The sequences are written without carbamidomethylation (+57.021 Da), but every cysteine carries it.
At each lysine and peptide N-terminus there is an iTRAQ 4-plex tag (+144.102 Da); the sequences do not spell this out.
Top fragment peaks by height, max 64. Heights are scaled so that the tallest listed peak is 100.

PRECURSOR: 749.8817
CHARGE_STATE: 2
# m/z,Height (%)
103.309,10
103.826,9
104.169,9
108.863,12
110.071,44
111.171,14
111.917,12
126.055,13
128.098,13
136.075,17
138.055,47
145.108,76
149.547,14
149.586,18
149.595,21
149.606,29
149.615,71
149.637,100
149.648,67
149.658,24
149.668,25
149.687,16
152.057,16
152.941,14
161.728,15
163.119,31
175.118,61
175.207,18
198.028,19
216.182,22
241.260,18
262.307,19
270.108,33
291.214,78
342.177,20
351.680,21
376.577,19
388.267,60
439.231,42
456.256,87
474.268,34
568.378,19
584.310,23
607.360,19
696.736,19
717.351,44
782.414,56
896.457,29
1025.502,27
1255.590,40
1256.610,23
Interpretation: VTEENPTQPPSR, probability 0.99
Matched intensity: 35%
Bond coverage: 7 of 11
From protein: Protein disulfide isomerase Creld2 (Creld2, Q9CYA0)
Taxon: Mus musculus
Precursor neutral mass: 1497.749 Da
Fragment annotation: 456.256 [y4], 145.108 [tag ion], 175.118 [y1], 782.414 [y7], 717.351 [b5], 439.231 [y4-NH3], 1255.590 [y11], 474.268 [b3], 896.457 [y8], 1025.502 [y9], 584.310 [y5], 216.182 [a1], 342.177 [y3-NH3]

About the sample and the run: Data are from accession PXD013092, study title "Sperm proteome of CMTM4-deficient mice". Material from Mus musculus was analysed. The peptides come from proteins digested with trypsin. MS used: Q Exactive.